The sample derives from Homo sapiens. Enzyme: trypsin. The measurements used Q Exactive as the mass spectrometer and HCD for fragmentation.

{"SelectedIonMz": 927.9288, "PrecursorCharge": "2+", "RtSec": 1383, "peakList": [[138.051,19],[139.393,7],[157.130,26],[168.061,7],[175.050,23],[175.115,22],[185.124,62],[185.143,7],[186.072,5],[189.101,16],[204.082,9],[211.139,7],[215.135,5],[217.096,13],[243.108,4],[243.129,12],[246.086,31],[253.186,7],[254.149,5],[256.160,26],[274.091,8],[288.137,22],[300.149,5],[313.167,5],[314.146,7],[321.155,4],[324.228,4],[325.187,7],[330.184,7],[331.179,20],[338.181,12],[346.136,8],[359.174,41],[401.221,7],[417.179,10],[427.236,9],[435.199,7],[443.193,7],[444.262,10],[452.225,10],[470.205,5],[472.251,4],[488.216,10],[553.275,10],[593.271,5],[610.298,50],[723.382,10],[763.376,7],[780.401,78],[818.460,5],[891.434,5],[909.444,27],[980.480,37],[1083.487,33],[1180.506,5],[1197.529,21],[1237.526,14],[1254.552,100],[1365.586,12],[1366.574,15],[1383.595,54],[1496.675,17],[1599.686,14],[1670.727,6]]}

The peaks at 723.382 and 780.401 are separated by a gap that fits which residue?
The spacing comes out at 57.019. That corresponds to glycine (G), residue mass 57.021.

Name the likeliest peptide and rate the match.
LAACLEGNCAEGLGTNYR
Confidence: high, 99%
Could also be: none

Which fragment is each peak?
y(12) (1254.552); y(7) (780.401); y(13) (1383.595); y(5) (610.298); b(4) (359.174); y(9) (980.480); y(10) (1083.487); y(8) (909.444); internal ACL (288.137); y(11) (1197.529); a(4) (331.179); y(14) (1496.675); y(13)-17 (1366.574); y(12)-17 (1237.526); y(15) (1599.686); y(2) (338.181); y(13)-18 (1365.586); y(6) (723.382); y(3) (452.225); internal ACLE (417.179); y(4) (553.275); y(3)-17 (435.199); y(7)-17 (763.376); y(16) (1670.727); y(11)-17 (1180.506); y(8)-18 (891.434); y(5)-17 (593.271); y(2)-17 (321.155)

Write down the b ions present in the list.
b4.